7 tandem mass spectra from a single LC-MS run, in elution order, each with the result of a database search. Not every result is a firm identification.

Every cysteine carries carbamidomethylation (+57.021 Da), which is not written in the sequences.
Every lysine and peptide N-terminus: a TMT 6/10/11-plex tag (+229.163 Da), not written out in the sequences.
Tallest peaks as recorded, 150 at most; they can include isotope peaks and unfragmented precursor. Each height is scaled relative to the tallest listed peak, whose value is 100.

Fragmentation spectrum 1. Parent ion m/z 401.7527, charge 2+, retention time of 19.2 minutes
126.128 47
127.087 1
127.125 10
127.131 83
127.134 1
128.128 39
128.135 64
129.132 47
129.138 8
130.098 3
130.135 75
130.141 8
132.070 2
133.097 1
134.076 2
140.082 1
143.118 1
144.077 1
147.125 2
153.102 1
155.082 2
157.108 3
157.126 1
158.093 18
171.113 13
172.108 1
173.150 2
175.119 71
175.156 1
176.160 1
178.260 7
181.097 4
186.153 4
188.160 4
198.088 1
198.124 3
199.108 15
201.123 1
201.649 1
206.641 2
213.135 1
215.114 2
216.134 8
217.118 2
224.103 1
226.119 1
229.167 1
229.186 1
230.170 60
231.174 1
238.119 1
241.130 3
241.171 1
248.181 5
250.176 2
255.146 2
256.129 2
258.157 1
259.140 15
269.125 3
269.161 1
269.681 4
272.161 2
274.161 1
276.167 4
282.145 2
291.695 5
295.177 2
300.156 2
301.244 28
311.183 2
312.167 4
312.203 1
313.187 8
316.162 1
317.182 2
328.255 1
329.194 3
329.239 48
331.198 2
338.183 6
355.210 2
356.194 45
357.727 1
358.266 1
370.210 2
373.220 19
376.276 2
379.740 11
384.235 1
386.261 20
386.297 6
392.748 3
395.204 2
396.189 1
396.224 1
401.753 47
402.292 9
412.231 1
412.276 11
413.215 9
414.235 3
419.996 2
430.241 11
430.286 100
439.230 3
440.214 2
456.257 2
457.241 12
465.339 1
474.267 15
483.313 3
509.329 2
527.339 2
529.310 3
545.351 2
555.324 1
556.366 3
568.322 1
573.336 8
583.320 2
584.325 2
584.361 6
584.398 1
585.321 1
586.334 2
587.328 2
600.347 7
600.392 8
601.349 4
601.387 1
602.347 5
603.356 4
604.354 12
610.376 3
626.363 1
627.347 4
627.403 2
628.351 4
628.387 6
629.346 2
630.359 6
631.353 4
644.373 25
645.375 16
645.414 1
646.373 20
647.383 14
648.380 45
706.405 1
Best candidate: none found

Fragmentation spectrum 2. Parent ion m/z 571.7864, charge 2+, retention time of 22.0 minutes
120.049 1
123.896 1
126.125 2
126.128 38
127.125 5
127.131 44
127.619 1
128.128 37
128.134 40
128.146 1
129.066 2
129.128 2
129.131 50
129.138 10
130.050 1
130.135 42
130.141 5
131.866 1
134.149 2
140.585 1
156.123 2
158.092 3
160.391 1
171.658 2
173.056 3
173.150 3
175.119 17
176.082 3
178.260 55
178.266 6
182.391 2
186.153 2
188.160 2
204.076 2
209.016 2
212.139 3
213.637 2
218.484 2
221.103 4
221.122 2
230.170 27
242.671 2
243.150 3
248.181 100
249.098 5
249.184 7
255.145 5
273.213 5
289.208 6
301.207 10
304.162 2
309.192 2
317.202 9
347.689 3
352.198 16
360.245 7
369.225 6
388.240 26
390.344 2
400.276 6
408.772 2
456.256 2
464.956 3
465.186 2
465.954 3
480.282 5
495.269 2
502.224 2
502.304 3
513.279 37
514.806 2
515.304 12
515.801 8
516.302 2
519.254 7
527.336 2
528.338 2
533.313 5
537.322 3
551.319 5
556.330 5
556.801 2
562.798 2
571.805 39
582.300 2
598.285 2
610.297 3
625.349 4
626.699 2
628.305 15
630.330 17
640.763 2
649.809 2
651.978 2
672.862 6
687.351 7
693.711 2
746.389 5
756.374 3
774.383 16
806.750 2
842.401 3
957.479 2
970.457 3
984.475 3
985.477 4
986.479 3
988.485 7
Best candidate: unassigned

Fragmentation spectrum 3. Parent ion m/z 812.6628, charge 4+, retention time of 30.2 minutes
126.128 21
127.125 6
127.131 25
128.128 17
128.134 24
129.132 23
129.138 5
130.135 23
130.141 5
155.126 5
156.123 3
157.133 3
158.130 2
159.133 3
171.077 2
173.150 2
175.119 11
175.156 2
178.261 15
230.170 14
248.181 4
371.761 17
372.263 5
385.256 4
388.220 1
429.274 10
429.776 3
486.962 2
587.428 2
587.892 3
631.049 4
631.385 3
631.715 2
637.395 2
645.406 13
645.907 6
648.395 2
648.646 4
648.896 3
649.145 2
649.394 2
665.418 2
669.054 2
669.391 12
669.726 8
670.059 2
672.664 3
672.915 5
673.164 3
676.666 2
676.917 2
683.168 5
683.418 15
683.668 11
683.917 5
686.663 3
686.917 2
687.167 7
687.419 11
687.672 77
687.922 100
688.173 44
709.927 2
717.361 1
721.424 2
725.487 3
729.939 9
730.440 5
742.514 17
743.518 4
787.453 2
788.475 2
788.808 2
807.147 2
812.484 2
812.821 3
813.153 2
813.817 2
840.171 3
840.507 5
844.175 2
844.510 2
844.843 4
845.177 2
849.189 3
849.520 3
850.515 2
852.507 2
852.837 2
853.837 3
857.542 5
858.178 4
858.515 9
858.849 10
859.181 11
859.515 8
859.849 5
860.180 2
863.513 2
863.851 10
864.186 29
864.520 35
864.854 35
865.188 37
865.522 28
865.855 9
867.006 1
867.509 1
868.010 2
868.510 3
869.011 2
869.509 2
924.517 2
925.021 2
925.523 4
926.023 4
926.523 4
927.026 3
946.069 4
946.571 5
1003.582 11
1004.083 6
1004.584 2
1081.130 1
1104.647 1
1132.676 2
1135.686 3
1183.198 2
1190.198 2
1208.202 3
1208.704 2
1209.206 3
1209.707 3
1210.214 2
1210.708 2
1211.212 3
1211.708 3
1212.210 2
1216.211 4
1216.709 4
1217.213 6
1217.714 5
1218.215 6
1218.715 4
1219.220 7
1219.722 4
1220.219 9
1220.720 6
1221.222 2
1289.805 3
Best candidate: no peptide assigned

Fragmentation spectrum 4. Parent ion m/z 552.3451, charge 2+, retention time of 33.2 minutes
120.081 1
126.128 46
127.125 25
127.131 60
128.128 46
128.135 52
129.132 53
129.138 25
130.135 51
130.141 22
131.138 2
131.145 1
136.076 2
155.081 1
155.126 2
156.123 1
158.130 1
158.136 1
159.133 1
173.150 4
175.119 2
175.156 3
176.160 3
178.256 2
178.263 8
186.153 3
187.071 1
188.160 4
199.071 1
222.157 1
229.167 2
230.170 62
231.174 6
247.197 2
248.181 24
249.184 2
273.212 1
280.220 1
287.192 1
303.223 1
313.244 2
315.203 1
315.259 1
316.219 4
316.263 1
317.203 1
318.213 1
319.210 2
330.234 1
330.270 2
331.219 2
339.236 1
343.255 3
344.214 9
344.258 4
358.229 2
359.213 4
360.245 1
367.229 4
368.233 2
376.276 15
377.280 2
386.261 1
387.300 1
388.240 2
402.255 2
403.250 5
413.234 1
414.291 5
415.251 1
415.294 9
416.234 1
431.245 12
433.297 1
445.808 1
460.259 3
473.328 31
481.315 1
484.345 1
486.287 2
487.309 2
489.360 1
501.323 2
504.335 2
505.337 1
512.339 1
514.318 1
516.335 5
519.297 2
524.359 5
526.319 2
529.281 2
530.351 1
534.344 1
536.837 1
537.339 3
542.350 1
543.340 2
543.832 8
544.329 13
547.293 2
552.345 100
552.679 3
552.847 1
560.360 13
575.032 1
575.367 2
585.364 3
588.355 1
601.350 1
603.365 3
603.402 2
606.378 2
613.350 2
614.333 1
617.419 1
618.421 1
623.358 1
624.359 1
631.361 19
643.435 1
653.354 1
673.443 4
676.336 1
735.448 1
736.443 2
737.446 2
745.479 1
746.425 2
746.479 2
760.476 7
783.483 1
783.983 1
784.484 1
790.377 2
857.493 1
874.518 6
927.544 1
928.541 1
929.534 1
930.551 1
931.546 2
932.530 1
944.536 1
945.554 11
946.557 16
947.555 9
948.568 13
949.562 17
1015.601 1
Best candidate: unidentified

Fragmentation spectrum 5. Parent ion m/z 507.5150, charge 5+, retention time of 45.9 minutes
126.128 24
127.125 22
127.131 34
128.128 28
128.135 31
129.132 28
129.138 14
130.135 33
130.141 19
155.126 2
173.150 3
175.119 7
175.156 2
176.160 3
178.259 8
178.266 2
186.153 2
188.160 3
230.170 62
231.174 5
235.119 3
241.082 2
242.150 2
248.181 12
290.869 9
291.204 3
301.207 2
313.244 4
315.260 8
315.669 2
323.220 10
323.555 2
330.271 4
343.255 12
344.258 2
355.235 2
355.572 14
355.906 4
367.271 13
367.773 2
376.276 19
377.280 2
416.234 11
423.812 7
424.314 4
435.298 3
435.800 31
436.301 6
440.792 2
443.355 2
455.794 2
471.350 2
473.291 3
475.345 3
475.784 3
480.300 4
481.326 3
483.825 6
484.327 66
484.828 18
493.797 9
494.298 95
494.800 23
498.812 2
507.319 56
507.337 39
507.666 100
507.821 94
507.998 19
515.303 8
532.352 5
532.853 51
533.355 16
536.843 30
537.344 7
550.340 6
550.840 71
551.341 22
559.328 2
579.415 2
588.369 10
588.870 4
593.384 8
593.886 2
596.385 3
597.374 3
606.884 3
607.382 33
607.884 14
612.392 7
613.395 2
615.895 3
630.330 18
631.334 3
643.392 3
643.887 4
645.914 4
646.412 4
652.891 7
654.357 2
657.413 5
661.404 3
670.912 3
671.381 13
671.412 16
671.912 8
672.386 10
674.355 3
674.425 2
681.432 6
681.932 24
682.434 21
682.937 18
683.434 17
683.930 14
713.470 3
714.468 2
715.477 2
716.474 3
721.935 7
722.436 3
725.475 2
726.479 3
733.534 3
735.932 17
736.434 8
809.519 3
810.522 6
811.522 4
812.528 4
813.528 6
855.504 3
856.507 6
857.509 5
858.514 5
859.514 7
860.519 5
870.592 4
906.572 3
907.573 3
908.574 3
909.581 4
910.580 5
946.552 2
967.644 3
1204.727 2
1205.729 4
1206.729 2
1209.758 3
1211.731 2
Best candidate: unknown

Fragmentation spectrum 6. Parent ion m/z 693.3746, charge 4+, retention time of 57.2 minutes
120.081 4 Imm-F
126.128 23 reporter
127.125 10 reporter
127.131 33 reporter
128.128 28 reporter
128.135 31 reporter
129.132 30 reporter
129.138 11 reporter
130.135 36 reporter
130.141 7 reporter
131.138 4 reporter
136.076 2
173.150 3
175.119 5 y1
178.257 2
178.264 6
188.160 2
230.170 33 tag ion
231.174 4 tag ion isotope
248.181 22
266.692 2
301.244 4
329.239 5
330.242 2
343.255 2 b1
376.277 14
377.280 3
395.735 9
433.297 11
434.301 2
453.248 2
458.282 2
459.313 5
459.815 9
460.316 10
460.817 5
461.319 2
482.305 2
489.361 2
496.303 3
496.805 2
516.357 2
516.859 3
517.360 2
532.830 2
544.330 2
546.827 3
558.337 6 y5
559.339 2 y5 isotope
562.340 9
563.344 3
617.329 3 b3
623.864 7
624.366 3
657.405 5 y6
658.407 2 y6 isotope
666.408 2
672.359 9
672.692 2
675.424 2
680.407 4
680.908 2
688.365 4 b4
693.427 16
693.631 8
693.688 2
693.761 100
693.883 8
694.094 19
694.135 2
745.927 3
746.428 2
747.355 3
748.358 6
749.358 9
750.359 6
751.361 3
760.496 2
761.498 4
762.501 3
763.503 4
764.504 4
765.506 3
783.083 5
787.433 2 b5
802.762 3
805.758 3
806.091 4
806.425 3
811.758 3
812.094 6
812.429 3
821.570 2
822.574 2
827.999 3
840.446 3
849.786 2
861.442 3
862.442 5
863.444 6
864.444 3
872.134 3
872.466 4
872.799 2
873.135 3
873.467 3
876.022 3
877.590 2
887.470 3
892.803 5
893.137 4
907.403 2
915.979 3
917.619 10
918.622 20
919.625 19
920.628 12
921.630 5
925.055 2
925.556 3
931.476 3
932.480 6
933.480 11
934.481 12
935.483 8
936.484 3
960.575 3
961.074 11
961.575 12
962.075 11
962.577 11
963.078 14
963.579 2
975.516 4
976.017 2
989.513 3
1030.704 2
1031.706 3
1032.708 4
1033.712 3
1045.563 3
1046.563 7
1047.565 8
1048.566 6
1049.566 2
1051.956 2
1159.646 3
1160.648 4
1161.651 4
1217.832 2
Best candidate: ICNAVSPDKDVDGFHVINVGR 65%
Apparently also in the isolation window: VCEEIAIIPSKK (3+), giving y1 at 376.277; b4 at 747.355; y4 at 917.619; b6 at 931.476; y5 at 1030.704

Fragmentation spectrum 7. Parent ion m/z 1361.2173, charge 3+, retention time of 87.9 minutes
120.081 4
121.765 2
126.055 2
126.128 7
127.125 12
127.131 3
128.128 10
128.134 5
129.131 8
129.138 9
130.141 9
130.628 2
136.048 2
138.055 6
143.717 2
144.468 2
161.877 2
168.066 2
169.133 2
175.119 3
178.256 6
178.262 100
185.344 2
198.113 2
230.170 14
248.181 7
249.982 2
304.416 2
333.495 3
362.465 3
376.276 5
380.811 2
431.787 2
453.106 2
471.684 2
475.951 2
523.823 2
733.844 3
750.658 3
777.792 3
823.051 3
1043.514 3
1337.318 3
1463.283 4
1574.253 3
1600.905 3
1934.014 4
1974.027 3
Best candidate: unassigned

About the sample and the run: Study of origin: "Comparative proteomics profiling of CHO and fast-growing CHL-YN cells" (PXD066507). Biological source: Cricetulus griseus. The study compares the proteomes of antibody-producing Chinese hamster lung (CHL-YN) cells, antibody-producing CHO-K1 cells and Chinese hamster lung tissue. The aim is to find which features of the fast-growing CHL-YN host come from the tissue and which are unique to the cell line. Biological triplicates of each group were TMT10plex-labelled, pooled and fractionated into 24 fractions, so each run holds all groups. Experimental condition: tmt channels: CHO-K1-IgG cells, CHL-YN-IgG cells, lung tissue (triplicates); fraction: 12. Digestion of the proteins employed trypsin. Instrument = Orbitrap Fusion Lumos; fragmentation = HCD.